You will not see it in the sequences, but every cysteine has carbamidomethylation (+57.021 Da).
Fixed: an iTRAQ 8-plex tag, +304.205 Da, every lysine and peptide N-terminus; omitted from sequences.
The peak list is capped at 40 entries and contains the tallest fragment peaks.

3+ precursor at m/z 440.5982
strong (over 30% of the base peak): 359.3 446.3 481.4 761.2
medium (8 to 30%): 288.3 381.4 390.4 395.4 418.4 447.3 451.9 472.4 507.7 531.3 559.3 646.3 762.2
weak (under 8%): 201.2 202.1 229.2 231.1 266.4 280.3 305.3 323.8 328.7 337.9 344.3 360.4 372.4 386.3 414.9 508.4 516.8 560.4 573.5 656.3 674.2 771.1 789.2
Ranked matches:
  LLDDLSALR | confident
Modified residues: only the fixed ones
Elemental formula: C51[13C]7H102N15[15N]O18
Error: -2.7 ppm
Matched intensity: 83%
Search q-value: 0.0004
Order taken from the database: none
Fragment assignments:
y5(2+)	280.3
y2	288.3
y3	359.3
y3 13C	360.4
b4(2+)	381.4
a1	390.4
y7(2+)	395.4
b1	418.4
y4	446.3
y4 13C	447.3
y8(2+)	451.9
b6-18(2+)	472.4
b6(2+)	481.4
b7-18(2+)	507.7
b7(2+)	516.8
b2	531.3
y5	559.3
y5 13C	560.4
b8(2+)	573.5
b3	646.3
y6-18	656.3
y6	674.2
b4	761.2
b4 13C	762.2

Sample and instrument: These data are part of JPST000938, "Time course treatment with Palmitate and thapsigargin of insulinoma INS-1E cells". The specimen is from Rattus rattus. Sample details: material: INS-1E insulinoma cells; strain: INS-1E. The peptides result from digestion with trypsin. Fragment spectra were generated by CID and measured on LTQ Orbitrap Velos. Expect fragment mass errors of up to 0.5 m/z.